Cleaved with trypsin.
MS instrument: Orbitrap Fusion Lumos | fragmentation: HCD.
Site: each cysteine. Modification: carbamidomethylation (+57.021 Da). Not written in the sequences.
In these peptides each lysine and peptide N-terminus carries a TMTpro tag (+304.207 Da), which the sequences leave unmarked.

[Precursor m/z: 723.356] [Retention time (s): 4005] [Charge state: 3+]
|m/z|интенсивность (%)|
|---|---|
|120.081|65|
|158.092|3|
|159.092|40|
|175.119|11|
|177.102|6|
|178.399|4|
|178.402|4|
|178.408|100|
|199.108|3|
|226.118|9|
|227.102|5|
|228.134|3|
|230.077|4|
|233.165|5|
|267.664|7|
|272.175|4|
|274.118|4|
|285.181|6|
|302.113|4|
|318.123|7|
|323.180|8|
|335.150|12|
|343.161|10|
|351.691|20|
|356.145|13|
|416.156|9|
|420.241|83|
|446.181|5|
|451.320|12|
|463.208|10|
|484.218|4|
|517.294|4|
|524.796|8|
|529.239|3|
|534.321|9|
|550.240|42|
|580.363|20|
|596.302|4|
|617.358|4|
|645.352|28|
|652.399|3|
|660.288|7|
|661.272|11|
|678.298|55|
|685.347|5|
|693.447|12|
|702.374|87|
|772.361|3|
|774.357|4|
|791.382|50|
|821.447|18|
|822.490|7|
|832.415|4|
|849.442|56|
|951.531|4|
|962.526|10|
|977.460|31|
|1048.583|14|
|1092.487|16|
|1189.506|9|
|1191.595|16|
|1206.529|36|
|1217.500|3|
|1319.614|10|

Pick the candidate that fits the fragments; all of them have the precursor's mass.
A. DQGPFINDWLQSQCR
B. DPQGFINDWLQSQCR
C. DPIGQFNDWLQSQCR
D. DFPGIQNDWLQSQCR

B, namely DPQGFINDWLQSQCR. The b and y ion matches total 15 for A, 17 for B, 13 for C and 12 for D.

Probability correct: 99%
Matched peaks:
- 175.119: y1
- 335.150: y2
- 463.208: y3
- 550.240: y4
- 678.298: y5
- 791.382: y6
- 977.460: y7
- 1092.487: y8
- 1206.529: y9
- 1319.614: y10
- 420.241: b1
- 517.294: b2
- 645.352: b3
- 702.374: b4
- 849.442: b5
- 962.526: b6
- 1191.595: b8
- 158.092: y1-17
- 318.123: y2-17
- 446.181: y3-17
- 660.288: y5-18
- 661.272: y5-17
- 774.357: y6-17
- 1189.506: y9-17
- 685.347: b4-17
- 832.415: b5-17
- 617.358: a3
- 821.447: a5
- 226.118: int. PQ
- 228.134: int. IN
- 230.077: int. ND
- 274.118: int. DW-28
- 302.113: int. DW
- 343.161: int. IND
- 416.156: int. NDW
- 529.239: int. INDW
- 120.081: imm. F
- 159.092: imm. W